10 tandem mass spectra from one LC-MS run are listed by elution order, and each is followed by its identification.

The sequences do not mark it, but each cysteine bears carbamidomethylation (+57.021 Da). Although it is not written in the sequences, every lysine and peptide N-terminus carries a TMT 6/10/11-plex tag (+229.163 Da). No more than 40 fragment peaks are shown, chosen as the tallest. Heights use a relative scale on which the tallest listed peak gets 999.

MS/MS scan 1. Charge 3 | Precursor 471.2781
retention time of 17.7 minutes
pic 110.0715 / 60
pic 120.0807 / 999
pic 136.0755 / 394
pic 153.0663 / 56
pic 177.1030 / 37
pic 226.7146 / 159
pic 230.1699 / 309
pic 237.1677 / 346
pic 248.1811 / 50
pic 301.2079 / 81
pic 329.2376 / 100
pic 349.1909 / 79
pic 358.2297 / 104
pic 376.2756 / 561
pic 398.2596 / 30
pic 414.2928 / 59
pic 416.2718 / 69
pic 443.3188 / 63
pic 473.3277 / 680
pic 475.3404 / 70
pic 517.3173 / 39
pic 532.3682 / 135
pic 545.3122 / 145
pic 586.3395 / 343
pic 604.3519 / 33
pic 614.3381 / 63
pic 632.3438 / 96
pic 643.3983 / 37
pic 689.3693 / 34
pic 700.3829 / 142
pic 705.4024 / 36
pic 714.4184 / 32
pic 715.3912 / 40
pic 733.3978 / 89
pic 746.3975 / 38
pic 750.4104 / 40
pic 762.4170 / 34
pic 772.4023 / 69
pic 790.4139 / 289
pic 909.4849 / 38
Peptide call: VSESTGFPK selected as M+2 (prob. 99%)
Formula: C58[13C]8H106N12[15N]2O19
Matched intensity: 66%
Interpreted peaks:
120.0807,Imm-F
230.1699,whole tag
237.1677,y2(2+)
329.2376,b1
376.2756,y1
398.2596,b2-H2O
416.2718,b2
473.3277,y2
517.3173,a3
545.3122,b3
604.3519,a4
614.3381,b4-H2O
632.3438,b4
705.4024,precursor(2+)
733.3978,b5
762.4170,a6
772.4023,b6-H2O
790.4139,b6

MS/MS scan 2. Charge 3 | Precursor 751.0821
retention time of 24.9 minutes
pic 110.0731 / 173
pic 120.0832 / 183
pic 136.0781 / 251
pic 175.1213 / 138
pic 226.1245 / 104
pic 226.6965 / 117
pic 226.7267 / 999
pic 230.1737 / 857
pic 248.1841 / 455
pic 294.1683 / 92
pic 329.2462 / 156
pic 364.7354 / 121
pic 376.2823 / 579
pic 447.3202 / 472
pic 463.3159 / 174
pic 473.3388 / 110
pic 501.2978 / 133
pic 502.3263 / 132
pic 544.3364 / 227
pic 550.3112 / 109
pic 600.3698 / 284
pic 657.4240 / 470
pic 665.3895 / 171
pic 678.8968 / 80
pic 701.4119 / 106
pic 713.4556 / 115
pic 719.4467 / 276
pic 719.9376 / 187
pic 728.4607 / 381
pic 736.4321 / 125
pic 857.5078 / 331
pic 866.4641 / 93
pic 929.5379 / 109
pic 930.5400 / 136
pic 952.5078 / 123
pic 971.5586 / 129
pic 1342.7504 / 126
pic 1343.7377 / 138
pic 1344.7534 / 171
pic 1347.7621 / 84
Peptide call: VSAGLAENQSLSEAW(+31.99)AK (prob. 90%)
Formula: C92[13C]8H161N23[15N]2O33
Mass error: +15.4 ppm
Matched intensity: 44%
Interpreted peaks:
230.1737,whole tag
329.2462,b1
376.2823,y1
447.3202,y2
544.3364,b4
657.4240,b5
665.3895,y3
728.4607,b6
736.4321,y4
857.5078,b7
952.5078,y6
971.5586,b8

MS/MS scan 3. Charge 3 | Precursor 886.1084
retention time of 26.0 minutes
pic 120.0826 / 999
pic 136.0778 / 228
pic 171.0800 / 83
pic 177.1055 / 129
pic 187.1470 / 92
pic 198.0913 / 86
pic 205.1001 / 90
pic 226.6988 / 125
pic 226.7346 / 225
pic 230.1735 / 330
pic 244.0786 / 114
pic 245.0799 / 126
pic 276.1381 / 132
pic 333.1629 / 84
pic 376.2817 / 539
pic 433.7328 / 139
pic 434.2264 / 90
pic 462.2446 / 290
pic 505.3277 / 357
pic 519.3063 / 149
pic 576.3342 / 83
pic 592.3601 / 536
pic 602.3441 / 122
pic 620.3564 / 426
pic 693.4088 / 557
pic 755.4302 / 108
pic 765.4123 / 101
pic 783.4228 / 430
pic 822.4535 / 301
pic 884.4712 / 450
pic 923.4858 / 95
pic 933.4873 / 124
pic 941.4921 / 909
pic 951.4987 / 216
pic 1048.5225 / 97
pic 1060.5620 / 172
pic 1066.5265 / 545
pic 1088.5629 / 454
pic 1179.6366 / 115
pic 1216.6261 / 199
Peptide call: STTTYTGFQCTIDEETSEK (prob. 99%)
Formula: C107[13C]8H180N24[15N]2O43S
Mass error: +15.3 ppm
Matched intensity: 86%
Interpreted peaks:
120.0826,Imm-F
136.0778,Imm-Y
177.1055,internal-GF-CO
205.1001,internal-GF
230.1735,whole tag
245.0799,internal-DE
276.1381,internal-FQ
333.1629,internal-GFQ
376.2817,y1
505.3277,y2
519.3063,b3
592.3601,y3
602.3441,b4-H2O
620.3564,b4
693.4088,y4
755.4302,a5
765.4123,b5-H2O
783.4228,b5
822.4535,y5
884.4712,b6
923.4858,b7-H2O
933.4873,y6-H2O
941.4921,b7
951.4987,y6
1048.5225,y7-H2O
1060.5620,a8
1066.5265,y7
1088.5629,b8
1216.6261,b9

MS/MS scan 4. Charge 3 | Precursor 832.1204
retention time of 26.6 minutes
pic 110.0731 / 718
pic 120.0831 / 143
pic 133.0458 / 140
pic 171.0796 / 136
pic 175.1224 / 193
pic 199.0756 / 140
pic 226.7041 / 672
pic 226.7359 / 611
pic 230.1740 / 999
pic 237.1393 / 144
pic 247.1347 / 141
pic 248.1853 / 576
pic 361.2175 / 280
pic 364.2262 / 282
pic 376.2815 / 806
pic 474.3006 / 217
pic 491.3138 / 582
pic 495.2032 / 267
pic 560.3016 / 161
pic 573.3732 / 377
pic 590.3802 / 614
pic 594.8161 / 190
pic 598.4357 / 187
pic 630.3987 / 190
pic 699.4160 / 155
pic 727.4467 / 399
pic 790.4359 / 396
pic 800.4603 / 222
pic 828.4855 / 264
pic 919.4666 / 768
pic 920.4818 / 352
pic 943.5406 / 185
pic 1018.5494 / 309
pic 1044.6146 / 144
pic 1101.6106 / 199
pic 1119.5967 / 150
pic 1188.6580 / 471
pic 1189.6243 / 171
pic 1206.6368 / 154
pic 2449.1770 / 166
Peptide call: MLVGCEVTSVSATTTHVDK selected as M+1 (prob. 99%)
Formula: C100[13C]8H183N25[15N]2O35S2
Matched intensity: 66%
Interpreted peaks:
110.0731,Imm-H
133.0458,Imm-C(cam)
230.1740,whole tag
237.1393,internal-HV
361.2175,b1
364.2262,y4(2+)
376.2815,y1
474.3006,b2
491.3138,y2
573.3732,b3
590.3802,y3
630.3987,b4
727.4467,y4
790.4359,b5
828.4855,y5
919.4666,b6
920.4818,b6 M+1
1018.5494,b7
1101.6106,y8
1119.5967,b8
1188.6580,y9
1206.6368,b9

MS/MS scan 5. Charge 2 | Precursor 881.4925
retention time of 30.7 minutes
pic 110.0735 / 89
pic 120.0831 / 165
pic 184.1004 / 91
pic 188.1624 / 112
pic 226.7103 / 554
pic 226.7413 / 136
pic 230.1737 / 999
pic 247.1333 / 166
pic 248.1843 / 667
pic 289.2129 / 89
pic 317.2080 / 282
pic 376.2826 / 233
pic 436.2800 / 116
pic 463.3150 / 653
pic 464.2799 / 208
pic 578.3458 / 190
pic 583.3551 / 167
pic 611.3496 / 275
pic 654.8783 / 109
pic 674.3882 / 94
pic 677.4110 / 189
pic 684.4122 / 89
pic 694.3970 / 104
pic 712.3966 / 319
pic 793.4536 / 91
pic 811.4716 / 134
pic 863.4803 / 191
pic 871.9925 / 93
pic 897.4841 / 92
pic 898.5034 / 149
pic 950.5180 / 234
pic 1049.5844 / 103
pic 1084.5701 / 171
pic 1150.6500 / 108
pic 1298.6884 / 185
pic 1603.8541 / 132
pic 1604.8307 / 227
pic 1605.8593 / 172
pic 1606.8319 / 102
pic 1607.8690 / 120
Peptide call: SFFTVSGEVDSK selected as M+1 (prob. 99%)
Formula: C74[13C]8H127N15[15N]2O25
Matched intensity: 64%
Interpreted peaks:
120.0831,Imm-F
230.1737,whole tag
289.2129,a1
317.2080,b1
376.2826,y1
436.2800,a2
463.3150,y2
464.2799,b2
578.3458,y3
583.3551,a3
611.3496,b3
677.4110,y4
684.4122,a4
694.3970,b4-H2O
712.3966,b4
793.4536,b5-H2O
811.4716,b5
863.4803,y6
871.9925,precursor-H2O(2+)
898.5034,b6
950.5180,y7
1049.5844,y8
1084.5701,b8
1150.6500,y9

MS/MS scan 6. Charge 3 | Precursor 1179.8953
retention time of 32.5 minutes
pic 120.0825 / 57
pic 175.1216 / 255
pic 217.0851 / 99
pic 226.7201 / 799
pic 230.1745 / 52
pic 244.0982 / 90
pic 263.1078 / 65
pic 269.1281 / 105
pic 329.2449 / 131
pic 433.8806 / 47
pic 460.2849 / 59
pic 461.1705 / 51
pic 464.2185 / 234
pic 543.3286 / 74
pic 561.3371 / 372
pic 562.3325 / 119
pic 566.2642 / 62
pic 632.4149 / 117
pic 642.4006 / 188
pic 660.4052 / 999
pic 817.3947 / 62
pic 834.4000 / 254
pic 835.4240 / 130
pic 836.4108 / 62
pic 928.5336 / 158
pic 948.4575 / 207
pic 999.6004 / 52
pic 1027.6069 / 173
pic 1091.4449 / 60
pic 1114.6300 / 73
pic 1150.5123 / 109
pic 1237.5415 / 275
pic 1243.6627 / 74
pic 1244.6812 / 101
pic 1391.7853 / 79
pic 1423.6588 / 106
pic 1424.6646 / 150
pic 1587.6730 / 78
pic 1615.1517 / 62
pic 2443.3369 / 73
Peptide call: VMTVPGNVSEFDEDQAYSVSSDNPSSVSSDR selected as M+3 (prob. 98%)
Formula: C144[13C]4H229N38[15N]O59S
Matched intensity: 76%
Interpreted peaks:
120.0825,Imm-F
175.1216,y1
217.0851,internal-SE
230.1745,whole tag
244.0982,internal-DQ
263.1078,internal-FD
269.1281,internal-PGN
329.2449,b1
460.2849,b2
464.2185,y4
543.3286,b3-H2O
561.3371,b3
562.3325,b3 M+1
632.4149,a4
642.4006,b4-H2O
660.4052,b4
817.3947,y8-NH3
834.4000,y8
928.5336,b7
948.4575,y9
999.6004,a8
1027.6069,b8
1114.6300,b9
1150.5123,y11
1237.5415,y12
1243.6627,b10
1244.6812,b10 M+1
1423.6588,y14
1424.6646,y14 M+1

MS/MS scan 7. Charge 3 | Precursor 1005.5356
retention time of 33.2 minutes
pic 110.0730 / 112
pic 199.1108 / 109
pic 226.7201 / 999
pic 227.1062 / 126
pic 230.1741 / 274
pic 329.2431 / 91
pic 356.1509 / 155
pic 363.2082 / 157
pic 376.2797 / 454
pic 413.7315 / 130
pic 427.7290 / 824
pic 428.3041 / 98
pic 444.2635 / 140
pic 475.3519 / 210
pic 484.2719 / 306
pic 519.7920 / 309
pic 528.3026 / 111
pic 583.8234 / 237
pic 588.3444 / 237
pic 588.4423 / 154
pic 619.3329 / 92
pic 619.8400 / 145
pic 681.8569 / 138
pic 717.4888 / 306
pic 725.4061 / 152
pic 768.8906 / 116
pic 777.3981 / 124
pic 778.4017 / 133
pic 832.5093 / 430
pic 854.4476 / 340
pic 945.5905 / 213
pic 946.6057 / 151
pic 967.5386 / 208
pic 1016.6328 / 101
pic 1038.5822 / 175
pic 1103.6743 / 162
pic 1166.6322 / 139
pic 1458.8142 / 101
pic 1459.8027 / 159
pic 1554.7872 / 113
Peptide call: VVCHELAQASNDPEESAIDELVK selected as M+3 (prob. 95%)
Formula: C123[13C]8H213N31[15N]2O45S
Matched intensity: 81%
Interpreted peaks:
110.0730,Imm-H
199.1108,internal-PE-CO
227.1062,internal-PE
230.1741,whole tag
329.2431,b1
356.1509,internal-PEE
363.2082,b4(2+)
376.2797,y1
427.7290,b5(2+)
428.3041,b2
475.3519,y2
484.2719,b6(2+)
519.7920,b7(2+)
583.8234,b8(2+)
588.3444,b3
588.4423,y3
619.3329,b9(2+)
619.8400,b9(2+) M+1
717.4888,y4
725.4061,b4
768.8906,b12-NH3(2+)
777.3981,b12(2+)
778.4017,y12-H2O(2+)
832.5093,y5
854.4476,b5
945.5905,y6
946.6057,y6 M+1
967.5386,b6
1016.6328,y7
1038.5822,b7
1103.6743,y8
1166.6322,b8
1458.8142,y11
1459.8027,y11 M+1

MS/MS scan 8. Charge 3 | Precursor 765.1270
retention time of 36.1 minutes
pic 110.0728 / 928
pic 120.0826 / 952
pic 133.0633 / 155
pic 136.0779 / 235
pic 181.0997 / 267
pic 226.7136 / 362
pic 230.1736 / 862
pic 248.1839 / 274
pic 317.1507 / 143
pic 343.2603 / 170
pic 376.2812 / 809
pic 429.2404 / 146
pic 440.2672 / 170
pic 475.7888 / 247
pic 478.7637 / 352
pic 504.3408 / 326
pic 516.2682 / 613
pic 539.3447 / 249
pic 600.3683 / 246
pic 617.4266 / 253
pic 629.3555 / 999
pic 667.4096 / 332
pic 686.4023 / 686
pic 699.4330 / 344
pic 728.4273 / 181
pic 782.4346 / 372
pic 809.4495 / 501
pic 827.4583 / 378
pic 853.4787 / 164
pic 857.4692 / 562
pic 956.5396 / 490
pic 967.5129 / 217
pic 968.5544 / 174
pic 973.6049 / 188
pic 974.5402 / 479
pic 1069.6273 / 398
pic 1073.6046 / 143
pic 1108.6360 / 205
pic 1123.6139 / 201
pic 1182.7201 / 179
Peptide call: QELQEVLLHNELIQK selected as M+1 (prob. 95%)
Formula: C97[13C]8H176N24[15N]2O30
Matched intensity: 36%
Interpreted peaks:
110.0728,Imm-H
230.1736,whole tag
376.2812,y1
504.3408,y2
600.3683,b3
617.4266,y3
728.4273,b4
857.4692,b5
956.5396,b6
973.6049,y6
1069.6273,b7
1182.7201,b8

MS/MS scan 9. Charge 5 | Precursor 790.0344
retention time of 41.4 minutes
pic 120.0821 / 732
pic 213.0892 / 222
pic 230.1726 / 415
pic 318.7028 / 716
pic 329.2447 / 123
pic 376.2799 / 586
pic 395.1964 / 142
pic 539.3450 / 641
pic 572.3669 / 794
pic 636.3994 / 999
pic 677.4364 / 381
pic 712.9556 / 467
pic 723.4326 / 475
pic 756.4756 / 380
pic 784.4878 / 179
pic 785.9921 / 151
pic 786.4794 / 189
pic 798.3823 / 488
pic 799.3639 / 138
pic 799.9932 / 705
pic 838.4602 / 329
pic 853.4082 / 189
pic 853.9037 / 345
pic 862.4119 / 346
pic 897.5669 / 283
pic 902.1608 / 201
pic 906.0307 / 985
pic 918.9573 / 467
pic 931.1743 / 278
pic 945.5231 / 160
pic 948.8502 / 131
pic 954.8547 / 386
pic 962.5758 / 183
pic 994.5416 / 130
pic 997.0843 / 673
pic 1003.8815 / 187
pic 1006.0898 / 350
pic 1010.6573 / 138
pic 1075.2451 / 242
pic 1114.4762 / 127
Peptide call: VNITEKPIASSPDLSVLQSEDSAFVDSPYK plus a sodium ion in place of a proton (+21.982 Da), site not determined (prob. 90%)
Interpreted peaks:
120.0821,Imm-F
213.0892,internal-PD
230.1726,whole tag
318.7028,y3(2+)
329.2447,b1
376.2799,y1
539.3450,y2
572.3669,b6(2+)
636.3994,y3
677.4364,b8(2+)
712.9556,b9(2+)
723.4326,y4
756.4756,b10(2+)
798.3823,y12(2+)
799.9932,b11(2+)
838.4602,y5
853.4082,y13-H2O(2+)
853.9037,y13-NH3(2+)
862.4119,y13(2+)
906.0307,b13(2+)
918.9573,y14(2+)
962.5758,b14(2+)
997.0843,b15-H2O(2+)
1006.0898,b15(2+)

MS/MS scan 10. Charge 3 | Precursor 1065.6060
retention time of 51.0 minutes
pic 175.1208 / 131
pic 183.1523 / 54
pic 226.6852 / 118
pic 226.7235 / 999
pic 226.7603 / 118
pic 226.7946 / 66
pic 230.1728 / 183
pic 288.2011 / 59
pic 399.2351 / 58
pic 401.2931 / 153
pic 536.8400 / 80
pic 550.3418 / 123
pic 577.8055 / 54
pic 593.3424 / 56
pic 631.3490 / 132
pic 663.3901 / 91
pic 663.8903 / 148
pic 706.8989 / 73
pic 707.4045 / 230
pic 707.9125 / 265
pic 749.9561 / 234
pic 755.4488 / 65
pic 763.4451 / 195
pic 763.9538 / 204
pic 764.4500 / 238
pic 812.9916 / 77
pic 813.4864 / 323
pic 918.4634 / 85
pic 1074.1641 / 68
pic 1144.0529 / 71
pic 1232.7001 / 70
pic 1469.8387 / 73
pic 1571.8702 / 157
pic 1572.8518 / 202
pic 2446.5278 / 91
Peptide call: TYFTKPESIVPLETVLTADDDIIR (prob. 90%)
Formula: C140[13C]8H238N30[15N]2O45
Mass error: +13.6 ppm
Matched intensity: 35%
Interpreted peaks:
175.1208,y1
230.1728,whole tag
288.2011,y2
401.2931,y3
550.3418,b5(2+)
631.3490,y5
663.3901,b7(2+)
663.8903,b7(2+) M+1
706.8989,b8(2+)
763.4451,b9(2+)
763.9538,b9(2+) M+1
764.4500,b9(2+) M+2
812.9916,b10(2+)
918.4634,y8

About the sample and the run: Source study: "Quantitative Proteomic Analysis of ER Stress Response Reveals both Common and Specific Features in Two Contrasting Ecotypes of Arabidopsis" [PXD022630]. The sample was sourced from Arabidopsis thaliana. The sample: material: whole seedlings. Digestion of the proteins employed trypsin. Precursors were fragmented using HCD; instrument: Q Exactive.